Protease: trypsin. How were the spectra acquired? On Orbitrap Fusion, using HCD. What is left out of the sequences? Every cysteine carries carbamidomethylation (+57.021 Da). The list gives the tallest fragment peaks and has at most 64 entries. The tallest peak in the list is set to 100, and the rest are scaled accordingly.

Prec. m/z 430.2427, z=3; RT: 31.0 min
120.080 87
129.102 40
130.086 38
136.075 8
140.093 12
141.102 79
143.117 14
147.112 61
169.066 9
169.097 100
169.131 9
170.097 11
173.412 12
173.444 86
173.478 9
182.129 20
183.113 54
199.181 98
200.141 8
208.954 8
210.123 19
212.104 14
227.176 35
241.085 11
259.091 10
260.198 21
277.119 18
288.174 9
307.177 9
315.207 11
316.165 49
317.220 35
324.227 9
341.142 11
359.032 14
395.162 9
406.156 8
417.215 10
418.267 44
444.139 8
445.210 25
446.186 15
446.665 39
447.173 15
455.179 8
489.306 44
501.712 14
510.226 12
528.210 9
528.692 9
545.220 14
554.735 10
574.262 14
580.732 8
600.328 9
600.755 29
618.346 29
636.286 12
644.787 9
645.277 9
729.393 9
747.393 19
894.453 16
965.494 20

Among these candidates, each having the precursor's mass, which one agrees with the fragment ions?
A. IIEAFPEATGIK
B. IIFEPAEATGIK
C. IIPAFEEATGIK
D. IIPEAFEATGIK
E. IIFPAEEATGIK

C, i.e. IIPAFEEATGIK. Counting the matched b and y ions gives 7 for A, 8 for B, 11 for C, 9 for D and 8 for E.

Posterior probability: 99%
Peaks accounted for: immonium F (120.08), y1-H2O (129.10), y1-NH3 (130.09), y1 (147.11), a2 (199.18), b2 (227.18), y2 (260.20), internal-PAF (316.17), y3 (317.22), b3 (324.23), y4 (418.27), internal-PAFE (445.21), y5 (489.31), y6-H2O (600.33), y6 (618.35), y7 (747.39), y8 (894.45), y9 (965.49)